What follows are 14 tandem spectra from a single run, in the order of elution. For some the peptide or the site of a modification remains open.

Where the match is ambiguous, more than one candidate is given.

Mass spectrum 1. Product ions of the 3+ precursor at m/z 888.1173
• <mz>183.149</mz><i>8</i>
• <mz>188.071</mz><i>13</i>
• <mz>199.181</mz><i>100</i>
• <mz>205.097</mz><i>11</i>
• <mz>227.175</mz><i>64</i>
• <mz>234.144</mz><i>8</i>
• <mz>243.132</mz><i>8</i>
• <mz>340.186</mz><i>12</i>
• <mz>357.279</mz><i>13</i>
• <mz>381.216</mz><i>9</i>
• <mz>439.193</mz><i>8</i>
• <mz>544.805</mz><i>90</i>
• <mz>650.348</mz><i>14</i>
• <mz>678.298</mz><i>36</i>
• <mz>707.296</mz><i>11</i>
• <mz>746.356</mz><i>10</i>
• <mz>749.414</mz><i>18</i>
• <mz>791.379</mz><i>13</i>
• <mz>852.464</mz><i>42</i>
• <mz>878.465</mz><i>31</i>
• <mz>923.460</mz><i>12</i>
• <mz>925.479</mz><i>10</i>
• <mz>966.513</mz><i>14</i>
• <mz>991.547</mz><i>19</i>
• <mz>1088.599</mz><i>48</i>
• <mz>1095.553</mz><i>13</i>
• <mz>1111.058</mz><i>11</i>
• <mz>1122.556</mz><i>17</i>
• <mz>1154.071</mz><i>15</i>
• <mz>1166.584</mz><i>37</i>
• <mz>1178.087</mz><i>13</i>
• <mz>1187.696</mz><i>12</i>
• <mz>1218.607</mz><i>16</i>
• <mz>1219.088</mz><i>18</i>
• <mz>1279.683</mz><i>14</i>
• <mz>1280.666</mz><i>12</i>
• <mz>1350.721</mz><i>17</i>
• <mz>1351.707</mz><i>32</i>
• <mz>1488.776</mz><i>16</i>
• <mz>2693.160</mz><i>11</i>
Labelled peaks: [(199.181, "a2"), (227.175, "b2"), (234.144, "y2"), (381.216, "y3"), (852.464, "y7"), (966.513, "y8"), (1095.553, "y9"), (1154.071, "y20^2"), (1166.584, "y10"), (1218.607, "y21^2"), (1279.683, "y11"), (1350.721, "y12")]
Interpretation: LLESETM[+15.9949]ELLHAIAENPNFLFSK 90%
Formula: C120H188N28O38S
Error: -2.2 ppm
Matched intensity: 40%
Bonds covered: 10 of 22
Taxon: Helicobacter pylori

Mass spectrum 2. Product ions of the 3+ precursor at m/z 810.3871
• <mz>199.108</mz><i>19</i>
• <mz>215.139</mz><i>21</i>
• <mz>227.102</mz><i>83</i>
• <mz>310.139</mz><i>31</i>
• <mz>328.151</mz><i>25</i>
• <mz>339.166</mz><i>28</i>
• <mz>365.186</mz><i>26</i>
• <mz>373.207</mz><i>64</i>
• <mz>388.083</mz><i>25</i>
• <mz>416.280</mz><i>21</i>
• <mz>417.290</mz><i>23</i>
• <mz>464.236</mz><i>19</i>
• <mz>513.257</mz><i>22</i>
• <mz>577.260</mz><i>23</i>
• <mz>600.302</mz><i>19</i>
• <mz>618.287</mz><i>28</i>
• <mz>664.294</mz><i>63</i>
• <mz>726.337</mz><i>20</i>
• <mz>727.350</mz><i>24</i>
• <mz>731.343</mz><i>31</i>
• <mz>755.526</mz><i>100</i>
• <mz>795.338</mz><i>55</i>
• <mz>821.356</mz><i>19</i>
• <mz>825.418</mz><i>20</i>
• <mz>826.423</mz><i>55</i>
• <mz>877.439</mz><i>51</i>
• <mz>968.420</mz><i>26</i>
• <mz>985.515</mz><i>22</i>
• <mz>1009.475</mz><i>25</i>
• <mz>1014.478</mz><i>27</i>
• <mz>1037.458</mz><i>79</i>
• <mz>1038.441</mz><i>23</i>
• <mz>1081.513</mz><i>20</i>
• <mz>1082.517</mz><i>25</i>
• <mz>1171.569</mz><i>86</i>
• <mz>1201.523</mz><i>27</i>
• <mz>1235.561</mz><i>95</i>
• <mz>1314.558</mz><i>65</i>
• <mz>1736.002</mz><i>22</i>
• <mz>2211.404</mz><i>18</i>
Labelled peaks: [(310.139, "PET-18 internal"), (328.151, "PET internal"), (373.207, "y3"), (577.260, "y5"), (600.302, "y6-64"), (618.287, "y11^2"), (664.294, "y6"), (731.343, "y7-64"), (795.338, "y7"), (821.356, "b7"), (968.420, "b8"), (1009.475, "y9"), (1081.513, "b9"), (1082.517, "b9 iso1"), (1171.569, "y11-64"), (1235.561, "y11")]
Interpretation: VLC[+57.0215]DFDAFLLPETLMSGM[+15.9949]PEK 90%
Formula: C108H169N23O34S3
Error: +1.2 ppm
Matched intensity: 43%
Bonds covered: 9 of 20
Taxon: Helicobacter pylori

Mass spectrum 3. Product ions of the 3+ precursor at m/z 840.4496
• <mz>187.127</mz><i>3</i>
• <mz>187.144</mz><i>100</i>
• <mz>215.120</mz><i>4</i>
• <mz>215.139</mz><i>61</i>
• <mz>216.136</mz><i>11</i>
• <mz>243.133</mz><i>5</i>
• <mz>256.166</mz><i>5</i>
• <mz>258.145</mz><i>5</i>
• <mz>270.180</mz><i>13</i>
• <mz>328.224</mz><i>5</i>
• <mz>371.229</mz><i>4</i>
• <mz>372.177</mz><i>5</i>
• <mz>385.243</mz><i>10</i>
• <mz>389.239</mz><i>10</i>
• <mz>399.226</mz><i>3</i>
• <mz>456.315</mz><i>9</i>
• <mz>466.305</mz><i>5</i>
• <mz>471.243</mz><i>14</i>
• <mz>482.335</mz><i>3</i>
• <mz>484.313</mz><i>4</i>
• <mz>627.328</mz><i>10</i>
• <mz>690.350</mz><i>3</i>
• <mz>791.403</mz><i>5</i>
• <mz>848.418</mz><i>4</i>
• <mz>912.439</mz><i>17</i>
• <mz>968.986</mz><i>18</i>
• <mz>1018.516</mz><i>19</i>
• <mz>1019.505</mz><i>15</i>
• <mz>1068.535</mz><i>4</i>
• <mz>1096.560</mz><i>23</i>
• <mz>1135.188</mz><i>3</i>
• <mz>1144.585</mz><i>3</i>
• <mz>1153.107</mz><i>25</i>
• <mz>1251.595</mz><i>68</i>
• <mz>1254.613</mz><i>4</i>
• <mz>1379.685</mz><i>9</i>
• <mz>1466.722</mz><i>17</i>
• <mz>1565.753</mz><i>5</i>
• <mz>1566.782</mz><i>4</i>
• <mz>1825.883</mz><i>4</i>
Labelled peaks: [(187.144, "a2"), (215.139, "b2"), (216.136, "SK internal"), (243.133, "LE internal"), (256.166, "GVV internal"), (258.145, "y2-18"), (270.180, "LGV internal"), (328.224, "b3"), (371.229, "y3-18"), (372.177, "LEE internal"), (385.243, "b4"), (389.239, "y3"), (456.315, "a5"), (466.305, "b5-18"), (471.243, "VLEE internal"), (484.313, "b5"), (690.350, "y11^2"), (791.403, "y6"), (912.439, "y15^2"), (968.986, "y16^2"), (1018.516, "y17^2"), (1096.560, "y19^2"), (1144.585, "y20-17^2"), (1153.107, "y20^2"), (1251.595, "y10"), (1379.685, "y11"), (1466.722, "y12")]
Interpretation: TLLGVVLEEVSKPSFEC[+57.0215]LELEK 99%
Formula: C113H187N25O37S
Error: +1.2 ppm
Matched intensity: 88%
Bonds covered: 11 of 21
Taxon: Helicobacter pylori

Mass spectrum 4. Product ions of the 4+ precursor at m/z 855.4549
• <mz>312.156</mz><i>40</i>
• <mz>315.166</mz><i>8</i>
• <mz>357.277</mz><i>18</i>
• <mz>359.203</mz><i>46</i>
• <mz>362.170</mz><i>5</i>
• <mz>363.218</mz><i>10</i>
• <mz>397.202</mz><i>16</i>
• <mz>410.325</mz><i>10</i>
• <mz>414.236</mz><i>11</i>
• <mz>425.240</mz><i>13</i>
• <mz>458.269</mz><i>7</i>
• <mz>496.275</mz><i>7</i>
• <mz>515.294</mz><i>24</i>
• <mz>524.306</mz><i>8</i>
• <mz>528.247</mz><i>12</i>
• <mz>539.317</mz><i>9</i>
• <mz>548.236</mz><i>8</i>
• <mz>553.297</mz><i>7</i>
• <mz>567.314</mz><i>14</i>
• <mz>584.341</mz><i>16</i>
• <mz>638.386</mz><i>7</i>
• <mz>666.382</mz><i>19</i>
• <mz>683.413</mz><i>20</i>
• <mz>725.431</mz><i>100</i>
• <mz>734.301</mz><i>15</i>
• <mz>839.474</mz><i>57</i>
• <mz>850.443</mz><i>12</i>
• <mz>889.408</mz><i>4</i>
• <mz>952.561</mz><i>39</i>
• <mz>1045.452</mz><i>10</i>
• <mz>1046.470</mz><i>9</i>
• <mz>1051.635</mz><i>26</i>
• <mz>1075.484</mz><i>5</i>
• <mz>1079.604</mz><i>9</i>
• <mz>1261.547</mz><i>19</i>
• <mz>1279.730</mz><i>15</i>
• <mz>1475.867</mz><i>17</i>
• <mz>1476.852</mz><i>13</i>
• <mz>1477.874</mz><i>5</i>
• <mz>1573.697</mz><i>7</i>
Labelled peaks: [(315.166, "SNI internal"), (359.203, "y3"), (362.170, "PYT internal"), (363.218, "y7^2"), (414.236, "IVSN internal"), (458.269, "y4"), (515.294, "y5"), (548.236, "PYTAD internal"), (567.314, "b6-17"), (584.341, "b6"), (666.382, "b7-17"), (683.413, "b7"), (725.431, "y7"), (839.474, "y8"), (952.561, "y9"), (1051.635, "y10"), (1279.730, "y12")]
Interpretation: GIVSNIVPVADMPYTADGEPIDIVLNPLGVPSR 90%
Formula: C153H248N38O48S
Error: +1.5 ppm
Matched intensity: 61%
Bonds covered: 10 of 32
Taxon: Helicobacter pylori

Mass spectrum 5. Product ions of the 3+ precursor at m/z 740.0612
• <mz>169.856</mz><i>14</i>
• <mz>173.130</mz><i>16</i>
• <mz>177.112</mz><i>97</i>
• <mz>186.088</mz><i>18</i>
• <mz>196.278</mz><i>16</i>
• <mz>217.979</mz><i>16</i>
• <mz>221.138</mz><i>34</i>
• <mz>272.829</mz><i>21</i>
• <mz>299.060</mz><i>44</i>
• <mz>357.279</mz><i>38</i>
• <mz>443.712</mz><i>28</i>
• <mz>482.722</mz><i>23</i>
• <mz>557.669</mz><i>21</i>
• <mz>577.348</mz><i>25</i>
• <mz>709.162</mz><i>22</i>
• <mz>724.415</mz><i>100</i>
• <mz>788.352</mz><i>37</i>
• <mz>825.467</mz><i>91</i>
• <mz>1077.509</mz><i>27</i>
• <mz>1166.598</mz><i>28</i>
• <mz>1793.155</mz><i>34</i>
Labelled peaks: [(186.088, "AN internal"), (482.722, "b9-18^2"), (577.348, "y5"), (724.415, "y6"), (788.352, "b7"), (825.467, "y7"), (1166.598, "b11")]
Interpretation: LDSSHTFPPLANLTFALFAR 90%
Formula: C104H156N26O28
Error: +1.6 ppm
Matched intensity: 43%
Bonds covered: 5 of 19
Taxon: Helicobacter pylori

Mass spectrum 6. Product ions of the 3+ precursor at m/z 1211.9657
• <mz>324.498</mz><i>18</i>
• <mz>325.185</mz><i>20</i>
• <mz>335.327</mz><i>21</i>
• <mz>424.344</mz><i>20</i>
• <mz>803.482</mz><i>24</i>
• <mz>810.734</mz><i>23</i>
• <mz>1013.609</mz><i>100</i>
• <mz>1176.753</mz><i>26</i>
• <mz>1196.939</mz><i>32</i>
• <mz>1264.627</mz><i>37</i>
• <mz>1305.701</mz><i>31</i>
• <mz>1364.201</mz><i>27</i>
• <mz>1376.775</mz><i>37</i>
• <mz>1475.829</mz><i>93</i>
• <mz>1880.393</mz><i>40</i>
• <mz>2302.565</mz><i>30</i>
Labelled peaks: [(325.185, "PNL internal"), (803.482, "y7"), (1013.609, "y9"), (1305.701, "y11"), (1376.775, "y12"), (1475.829, "y13")]
Interpretation: EFLNEQLENIDLNYPNLVVAYEPIWAIGTKK 60%

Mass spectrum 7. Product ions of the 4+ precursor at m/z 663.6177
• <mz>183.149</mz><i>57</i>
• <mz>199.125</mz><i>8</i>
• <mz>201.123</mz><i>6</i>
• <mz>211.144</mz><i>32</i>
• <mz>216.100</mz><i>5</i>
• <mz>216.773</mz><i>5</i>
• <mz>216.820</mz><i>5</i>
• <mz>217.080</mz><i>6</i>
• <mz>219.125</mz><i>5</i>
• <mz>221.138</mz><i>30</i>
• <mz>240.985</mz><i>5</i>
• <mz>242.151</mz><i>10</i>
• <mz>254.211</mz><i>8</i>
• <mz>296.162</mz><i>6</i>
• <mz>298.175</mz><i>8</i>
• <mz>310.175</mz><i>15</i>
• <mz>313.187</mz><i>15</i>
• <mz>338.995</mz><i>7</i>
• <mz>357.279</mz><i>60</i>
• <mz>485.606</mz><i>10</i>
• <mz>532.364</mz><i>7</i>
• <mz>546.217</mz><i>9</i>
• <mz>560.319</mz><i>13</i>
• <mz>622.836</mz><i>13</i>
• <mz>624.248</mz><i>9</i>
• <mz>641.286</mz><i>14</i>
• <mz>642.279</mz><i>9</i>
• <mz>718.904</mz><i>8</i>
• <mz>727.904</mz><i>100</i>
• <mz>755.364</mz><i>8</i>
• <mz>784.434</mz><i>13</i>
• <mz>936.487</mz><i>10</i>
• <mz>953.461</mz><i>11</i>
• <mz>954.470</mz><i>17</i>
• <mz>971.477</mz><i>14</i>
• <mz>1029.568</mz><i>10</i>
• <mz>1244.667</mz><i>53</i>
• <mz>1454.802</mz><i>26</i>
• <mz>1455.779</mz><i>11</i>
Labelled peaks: [(183.149, "IP-28 internal"), (201.123, "IS internal"), (211.144, "IP internal"), (216.100, "TN internal"), (217.080, "b2"), (242.151, "IQ internal"), (298.175, "PIS internal"), (310.175, "y2"), (313.187, "IQA internal"), (485.606, "y12^3"), (546.217, "b5"), (560.319, "y4"), (622.836, "y10^2"), (641.286, "b6-18"), (642.279, "b6-17"), (718.904, "y12-18^2"), (727.904, "y12^2"), (755.364, "b7-17"), (784.434, "y13^2"), (953.461, "b9-18"), (971.477, "b9"), (1029.568, "y8"), (1244.667, "y10"), (1454.802, "y12")]
Interpretation: DTNNTLIQALIPISQDLQIHIYK 90%
Formula: C119H195N31O37
Error: +3.3 ppm
Matched intensity: 71%
Bonds covered: 9 of 22

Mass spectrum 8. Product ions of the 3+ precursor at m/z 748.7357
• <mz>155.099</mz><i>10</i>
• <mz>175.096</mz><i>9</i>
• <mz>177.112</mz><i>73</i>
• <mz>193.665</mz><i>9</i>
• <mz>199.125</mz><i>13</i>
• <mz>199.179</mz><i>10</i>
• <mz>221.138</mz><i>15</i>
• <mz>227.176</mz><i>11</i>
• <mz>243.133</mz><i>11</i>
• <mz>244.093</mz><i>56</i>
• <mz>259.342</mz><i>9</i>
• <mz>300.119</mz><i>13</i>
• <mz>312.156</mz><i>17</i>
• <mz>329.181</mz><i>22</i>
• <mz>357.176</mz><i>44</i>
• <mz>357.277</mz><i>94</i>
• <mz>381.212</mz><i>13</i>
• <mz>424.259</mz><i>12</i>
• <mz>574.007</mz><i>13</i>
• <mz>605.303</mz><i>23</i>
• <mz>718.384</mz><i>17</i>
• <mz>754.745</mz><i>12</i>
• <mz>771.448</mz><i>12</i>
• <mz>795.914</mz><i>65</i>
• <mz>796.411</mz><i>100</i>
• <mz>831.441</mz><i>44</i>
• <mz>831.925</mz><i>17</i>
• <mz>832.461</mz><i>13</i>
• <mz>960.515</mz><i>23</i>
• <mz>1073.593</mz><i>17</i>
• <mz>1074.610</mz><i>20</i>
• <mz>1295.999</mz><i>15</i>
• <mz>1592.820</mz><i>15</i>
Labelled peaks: [(244.093, "b3"), (300.119, "PSD internal"), (329.181, "a4"), (357.176, "b4"), (381.212, "y3"), (605.303, "y5"), (718.384, "y6"), (795.914, "y14^2"), (796.411, "y14^2 iso1"), (960.515, "y8"), (1073.593, "y9")]
Interpretation: GGEILIAPSDAFLELISHYAK 90%
Formula: C104H162N24O31
Error: +0.7 ppm
Matched intensity: 46%
Bonds covered: 8 of 20
Taxon: Helicobacter pylori

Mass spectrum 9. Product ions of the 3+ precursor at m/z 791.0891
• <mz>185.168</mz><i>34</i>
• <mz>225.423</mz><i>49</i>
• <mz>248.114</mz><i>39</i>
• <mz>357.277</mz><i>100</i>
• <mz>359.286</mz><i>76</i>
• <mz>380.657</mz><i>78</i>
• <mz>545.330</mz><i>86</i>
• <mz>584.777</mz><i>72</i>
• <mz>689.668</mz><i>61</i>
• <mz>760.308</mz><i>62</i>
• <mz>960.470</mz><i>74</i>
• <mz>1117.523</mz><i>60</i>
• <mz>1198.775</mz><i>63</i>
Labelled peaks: [(545.330, "y5"), (760.308, "b6")]
Interpretation: M[+15.9949]QNNQQIEVLVDSIVVGDILK 60%

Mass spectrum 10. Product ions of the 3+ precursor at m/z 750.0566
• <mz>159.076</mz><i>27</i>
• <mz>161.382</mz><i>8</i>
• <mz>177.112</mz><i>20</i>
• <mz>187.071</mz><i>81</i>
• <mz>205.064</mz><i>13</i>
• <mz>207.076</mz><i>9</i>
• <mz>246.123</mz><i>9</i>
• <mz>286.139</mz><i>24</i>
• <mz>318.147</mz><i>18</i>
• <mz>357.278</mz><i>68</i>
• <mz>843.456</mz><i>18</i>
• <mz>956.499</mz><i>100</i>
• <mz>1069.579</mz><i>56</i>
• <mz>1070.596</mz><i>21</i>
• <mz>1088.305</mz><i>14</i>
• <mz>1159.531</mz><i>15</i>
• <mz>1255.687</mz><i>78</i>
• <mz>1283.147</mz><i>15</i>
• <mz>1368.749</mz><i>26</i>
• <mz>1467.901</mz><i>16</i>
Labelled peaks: [(159.076, "a2"), (187.071, "b2"), (205.064, "GM[+15.9949] internal"), (286.139, "b3"), (318.147, "GM[+15.9949]I internal"), (843.456, "y15^2"), (956.499, "y8"), (1069.579, "y9"), (1255.687, "y11"), (1368.749, "y12")]
Interpretation: DAVNYGM[+15.9949]ILSVISC[+57.0215]IQHLAK 90%
Formula: C98H162N26O30S2
Error: +3.9 ppm
Matched intensity: 69%
Bonds covered: 7 of 19

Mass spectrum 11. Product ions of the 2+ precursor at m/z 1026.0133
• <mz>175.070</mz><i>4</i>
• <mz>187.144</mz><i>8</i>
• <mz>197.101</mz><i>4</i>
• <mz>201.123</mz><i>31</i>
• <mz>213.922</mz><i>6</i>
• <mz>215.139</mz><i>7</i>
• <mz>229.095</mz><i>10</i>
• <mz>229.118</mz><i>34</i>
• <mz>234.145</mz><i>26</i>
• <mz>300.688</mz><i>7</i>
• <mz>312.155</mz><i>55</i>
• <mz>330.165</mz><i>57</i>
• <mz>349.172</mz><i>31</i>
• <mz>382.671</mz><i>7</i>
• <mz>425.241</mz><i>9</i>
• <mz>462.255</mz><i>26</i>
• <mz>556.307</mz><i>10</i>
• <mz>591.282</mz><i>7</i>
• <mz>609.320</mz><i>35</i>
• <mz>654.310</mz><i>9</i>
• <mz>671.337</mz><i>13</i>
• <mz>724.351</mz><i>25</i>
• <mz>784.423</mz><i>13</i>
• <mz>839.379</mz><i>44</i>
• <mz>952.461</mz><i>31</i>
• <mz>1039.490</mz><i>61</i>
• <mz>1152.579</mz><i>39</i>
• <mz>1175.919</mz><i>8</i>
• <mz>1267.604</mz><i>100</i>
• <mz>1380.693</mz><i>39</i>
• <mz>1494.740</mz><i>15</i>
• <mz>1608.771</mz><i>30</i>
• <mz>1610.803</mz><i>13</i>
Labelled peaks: [(187.144, "IT-28 internal"), (201.123, "a2"), (215.139, "IT internal"), (229.095, "NN internal"), (229.118, "b2"), (234.145, "y2"), (312.155, "b3-18"), (330.165, "b3"), (349.172, "y3"), (425.241, "b4-18"), (462.255, "y4"), (609.320, "y5"), (654.310, "b6-17"), (671.337, "b6"), (724.351, "y6"), (784.423, "b7"), (839.379, "y7"), (952.461, "y8"), (1039.490, "y9"), (1152.579, "y10"), (1267.604, "y11"), (1380.693, "y12"), (1494.740, "y13"), (1608.771, "y14")]
Interpretation: DITLNNIDLSIDDFLDSK 99%
Formula: C89H143N21O34
Error: +0.7 ppm
Matched intensity: 92%
Bonds covered: 15 of 17

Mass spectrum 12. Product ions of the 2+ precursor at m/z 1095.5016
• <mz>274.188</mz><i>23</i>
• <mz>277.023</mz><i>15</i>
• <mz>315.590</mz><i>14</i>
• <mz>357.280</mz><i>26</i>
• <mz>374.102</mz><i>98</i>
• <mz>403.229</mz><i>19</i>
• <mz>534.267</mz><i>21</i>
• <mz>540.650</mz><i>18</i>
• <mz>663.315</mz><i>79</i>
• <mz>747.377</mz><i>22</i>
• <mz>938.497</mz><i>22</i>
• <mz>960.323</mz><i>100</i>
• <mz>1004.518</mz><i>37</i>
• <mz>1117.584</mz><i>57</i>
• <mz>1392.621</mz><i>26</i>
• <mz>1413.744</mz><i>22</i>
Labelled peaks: [(274.188, "y2"), (374.102, "b3"), (403.229, "y3"), (534.267, "y4"), (663.315, "y5"), (960.323, "b8"), (1004.518, "y8"), (1117.584, "y9")]
Interpretation: [-17.0265]-QDM[+15.9949]VDDQELLELVEMEVR 90%
Formula: C91H148N22O36S2
Error: +0.8 ppm
Matched intensity: 72%
Bonds covered: 8 of 17
Taxon: Helicobacter pylori

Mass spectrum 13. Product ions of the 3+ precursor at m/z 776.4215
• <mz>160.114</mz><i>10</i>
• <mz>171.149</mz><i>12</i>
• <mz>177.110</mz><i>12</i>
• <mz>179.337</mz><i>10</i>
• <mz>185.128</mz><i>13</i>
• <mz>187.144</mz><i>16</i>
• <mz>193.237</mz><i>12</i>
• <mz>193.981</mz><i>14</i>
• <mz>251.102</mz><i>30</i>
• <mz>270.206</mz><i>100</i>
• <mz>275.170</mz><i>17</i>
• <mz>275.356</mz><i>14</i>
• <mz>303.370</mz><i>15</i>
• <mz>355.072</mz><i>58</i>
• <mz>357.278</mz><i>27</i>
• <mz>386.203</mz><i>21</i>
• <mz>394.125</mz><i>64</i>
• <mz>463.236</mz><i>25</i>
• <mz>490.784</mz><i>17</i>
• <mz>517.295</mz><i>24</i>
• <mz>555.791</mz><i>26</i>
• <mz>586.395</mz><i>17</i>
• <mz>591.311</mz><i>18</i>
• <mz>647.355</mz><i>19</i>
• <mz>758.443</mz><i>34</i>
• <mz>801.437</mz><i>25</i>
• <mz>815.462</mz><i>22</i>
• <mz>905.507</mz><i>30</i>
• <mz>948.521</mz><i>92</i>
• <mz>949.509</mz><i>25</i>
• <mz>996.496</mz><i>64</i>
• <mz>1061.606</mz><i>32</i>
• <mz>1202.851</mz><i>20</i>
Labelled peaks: [(275.170, "y2"), (386.203, "y3-18"), (517.295, "y4"), (758.443, "y7"), (905.507, "y8"), (996.496, "b10")]
Interpretation: TPIAQEEVGALALEFGAIIEQK 60%

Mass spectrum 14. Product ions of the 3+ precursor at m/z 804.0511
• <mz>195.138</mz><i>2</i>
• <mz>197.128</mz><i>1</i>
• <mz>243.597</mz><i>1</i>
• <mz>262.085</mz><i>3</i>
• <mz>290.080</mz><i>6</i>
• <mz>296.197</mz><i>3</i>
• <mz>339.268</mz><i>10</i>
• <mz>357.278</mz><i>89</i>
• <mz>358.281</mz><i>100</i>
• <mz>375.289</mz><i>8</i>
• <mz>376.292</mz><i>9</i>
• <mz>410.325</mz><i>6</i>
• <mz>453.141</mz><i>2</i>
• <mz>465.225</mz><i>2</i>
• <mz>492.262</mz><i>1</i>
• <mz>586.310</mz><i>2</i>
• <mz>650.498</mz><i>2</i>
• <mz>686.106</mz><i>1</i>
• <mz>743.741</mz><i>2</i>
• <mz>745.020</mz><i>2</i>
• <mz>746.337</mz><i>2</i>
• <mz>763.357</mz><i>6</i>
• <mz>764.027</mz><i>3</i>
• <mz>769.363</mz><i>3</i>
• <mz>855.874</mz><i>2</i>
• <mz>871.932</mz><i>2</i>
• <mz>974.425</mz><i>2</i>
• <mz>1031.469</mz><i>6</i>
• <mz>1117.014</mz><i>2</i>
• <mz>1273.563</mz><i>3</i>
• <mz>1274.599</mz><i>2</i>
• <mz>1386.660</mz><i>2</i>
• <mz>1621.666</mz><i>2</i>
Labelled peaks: [(262.085, "a2"), (290.080, "b2"), (453.141, "b3"), (769.363, "y6"), (1273.563, "y10"), (1386.660, "y11")]
Interpretation: C[+57.0215]EYPVVYLIEDFIDQNHQK 90%
Formula: C109H160N26O34S
Error: +0.2 ppm
Matched intensity: 6%
Bonds covered: 5 of 18
Taxon: Helicobacter pylori

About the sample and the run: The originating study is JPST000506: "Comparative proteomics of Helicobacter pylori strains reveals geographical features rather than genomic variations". Experimental condition: organism: Helicobacter pylori. The digesting enzyme was trypsin.